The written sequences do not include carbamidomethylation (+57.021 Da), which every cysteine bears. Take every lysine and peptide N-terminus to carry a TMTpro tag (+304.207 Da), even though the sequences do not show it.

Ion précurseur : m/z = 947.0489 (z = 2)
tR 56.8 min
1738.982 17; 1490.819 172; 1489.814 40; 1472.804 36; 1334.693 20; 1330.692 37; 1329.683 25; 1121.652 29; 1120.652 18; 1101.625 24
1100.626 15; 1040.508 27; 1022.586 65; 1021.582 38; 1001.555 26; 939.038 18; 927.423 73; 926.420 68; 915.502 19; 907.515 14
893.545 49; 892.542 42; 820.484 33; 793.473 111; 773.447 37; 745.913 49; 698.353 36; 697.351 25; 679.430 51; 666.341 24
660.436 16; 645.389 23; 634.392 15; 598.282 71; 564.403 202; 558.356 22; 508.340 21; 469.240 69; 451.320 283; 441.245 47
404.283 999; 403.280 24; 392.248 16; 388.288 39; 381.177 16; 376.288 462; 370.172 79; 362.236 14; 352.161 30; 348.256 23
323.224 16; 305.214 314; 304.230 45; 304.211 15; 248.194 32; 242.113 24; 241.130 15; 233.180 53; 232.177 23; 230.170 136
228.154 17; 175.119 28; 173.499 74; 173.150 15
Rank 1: VPGSQVEVNDIK
Certainty: 99%
Modified residues: only the fixed ones
Monoisotopic mass: 1892.0864 Da
Share of listed intensity explained: 66%
Bonds covered: 10 of 11
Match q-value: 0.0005
Measured neutral mass: 1892.083 Da
What each peak is: PGS internal 242.113 | tag ion 305.214 | PGSQ internal 370.172 | a1 376.288 | b1 404.283 | y1 451.320 | PGSQV internal 469.240 | b3 558.356 | y2 564.403 | PGSQVE internal 598.282 | b4 645.389 | y3 679.430 | b5 773.447 | y4 793.473 | y5 892.542 | b7 1001.555 | y6 1021.582 | b8 1100.626 | y7 1120.652 | b10 1329.683 | b10 isotope 1330.692 | y11 1489.814

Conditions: Organism(s): Rattus norvegicus. Experimental condition: material: whole brain. The protease here was trypsin. Fragmentation by HCD; spectra measured on Orbitrap Fusion.